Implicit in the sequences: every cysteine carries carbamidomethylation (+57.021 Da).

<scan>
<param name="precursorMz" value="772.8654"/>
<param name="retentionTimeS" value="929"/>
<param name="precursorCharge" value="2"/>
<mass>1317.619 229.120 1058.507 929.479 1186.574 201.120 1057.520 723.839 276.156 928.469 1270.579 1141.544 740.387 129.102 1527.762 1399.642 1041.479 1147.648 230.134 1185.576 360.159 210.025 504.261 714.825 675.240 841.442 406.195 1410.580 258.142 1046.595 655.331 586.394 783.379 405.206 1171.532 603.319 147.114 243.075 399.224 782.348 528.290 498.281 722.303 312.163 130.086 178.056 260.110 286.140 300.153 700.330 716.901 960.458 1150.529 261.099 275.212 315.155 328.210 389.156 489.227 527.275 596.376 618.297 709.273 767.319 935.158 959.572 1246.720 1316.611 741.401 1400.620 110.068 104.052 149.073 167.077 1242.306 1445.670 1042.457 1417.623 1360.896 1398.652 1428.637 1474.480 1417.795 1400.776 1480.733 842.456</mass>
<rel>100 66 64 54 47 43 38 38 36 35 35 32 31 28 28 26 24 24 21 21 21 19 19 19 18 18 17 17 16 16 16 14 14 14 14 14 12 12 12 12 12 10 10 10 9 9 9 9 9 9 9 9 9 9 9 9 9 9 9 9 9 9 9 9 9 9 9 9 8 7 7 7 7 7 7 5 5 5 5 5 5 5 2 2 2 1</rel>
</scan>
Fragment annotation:
y_1: 147.114
y_2: 276.156
y_4: 504.261
y_6: 740.387
y_7: 841.442
y_8: 928.469
y_9: 1057.520
y_10: 1185.576
y_11: 1316.611
y_12: 1445.670
b_2: 229.120
b_3: 360.159
b_9: 1041.479
y_1-H2O: 129.102
y_1-NH3: 130.086
y_2-H2O: 258.142
y_12-NH3: 1428.637
y_12-NH3(2+): 714.825
a_2: 201.120
imm(M): 104.052
imm(H): 110.068
Sequence: VEMQESTHVVEEK 99%
Formula: C64H105N17O25S
Share of listed intensity explained: 32%
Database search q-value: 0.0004
Observed mass: 1543.716 Da
Residues the ladder does not order: H8-V9, V10-E11

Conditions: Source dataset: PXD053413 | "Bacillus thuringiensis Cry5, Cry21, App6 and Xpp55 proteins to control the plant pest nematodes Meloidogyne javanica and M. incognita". Sample origin: Bacillus thuringiensis. Protein cleavage by trypsin. The experiment used TripleTOF 6600 as its mass spectrometer.